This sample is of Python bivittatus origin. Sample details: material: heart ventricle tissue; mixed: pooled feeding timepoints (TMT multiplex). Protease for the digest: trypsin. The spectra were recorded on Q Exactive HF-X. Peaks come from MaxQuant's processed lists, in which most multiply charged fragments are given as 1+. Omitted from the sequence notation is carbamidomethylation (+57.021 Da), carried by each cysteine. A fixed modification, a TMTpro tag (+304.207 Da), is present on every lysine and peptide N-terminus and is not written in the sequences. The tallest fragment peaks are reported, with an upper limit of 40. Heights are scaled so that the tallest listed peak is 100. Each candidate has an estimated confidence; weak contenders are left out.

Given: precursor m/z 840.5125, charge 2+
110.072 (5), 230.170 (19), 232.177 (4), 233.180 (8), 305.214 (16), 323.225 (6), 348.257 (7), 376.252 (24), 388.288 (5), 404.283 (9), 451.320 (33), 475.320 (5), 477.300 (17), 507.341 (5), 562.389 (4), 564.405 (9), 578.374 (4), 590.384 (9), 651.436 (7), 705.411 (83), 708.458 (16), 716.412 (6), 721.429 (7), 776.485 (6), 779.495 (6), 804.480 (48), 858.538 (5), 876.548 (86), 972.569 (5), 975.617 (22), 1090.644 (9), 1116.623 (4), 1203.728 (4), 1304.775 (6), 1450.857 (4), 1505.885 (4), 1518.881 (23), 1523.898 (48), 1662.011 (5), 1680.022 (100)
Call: ATIDVPAGSLK (confident, 99%)
Elemental formula: C63[13C]14H132N14[15N]4O22
Precursor error: -0.6 ppm
Source protein: Plectin isoform X1 (LOC103048428, A0A9F3QTW4)
Location: 3247-3257
Species: Python bivittatus
Precursor neutral mass: 1679.010 Da
Order taken from the database: none
Assignments:
m/z 1680.022: precursor
m/z 876.548: y6
m/z 705.411: b4
m/z 804.480: b5
m/z 451.320: y1
m/z 376.252: b1
m/z 975.617: y7
m/z 477.300: b2
m/z 305.214: whole tag
m/z 708.458: y4
m/z 590.384: b3
m/z 564.405: y2
m/z 1090.644: y8
m/z 348.257: a1
m/z 651.436: y3
m/z 1304.775: y10
m/z 776.485: a5
m/z 779.495: y5
m/z 858.538: y6-H2O
m/z 972.569: b7
m/z 1203.728: y9
m/z 1116.623: b9
m/z 562.389: a3